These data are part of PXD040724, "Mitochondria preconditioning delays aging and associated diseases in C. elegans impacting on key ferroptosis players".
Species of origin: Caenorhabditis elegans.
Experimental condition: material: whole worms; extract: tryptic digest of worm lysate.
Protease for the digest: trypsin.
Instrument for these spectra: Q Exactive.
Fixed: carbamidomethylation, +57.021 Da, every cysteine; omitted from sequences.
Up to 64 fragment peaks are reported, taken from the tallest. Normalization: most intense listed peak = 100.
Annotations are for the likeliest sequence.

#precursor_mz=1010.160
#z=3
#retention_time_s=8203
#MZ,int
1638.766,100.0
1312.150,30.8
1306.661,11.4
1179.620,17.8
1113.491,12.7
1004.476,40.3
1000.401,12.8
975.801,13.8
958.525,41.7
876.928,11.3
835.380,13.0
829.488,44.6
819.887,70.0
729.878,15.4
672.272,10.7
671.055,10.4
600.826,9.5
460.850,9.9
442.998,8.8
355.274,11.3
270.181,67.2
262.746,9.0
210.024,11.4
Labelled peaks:
y(7) 829.488
y(8) 958.525
y(10)^2 600.826
y(12)^2 729.878
y(22)^2 1312.150
b(5) 672.272
b(8) 1000.401
b(9) 1113.491
p-NH3^3 1004.476
Candidates, best first:
* NYQHEAEQLQESLEEEIEGKNEILR, highly likely, 90%
PTMs: none | Theoretical neutral mass: 3027.4421 Da | Source protein: Myosin-4 (unc-54, P02566) | Position in protein: 1344-1368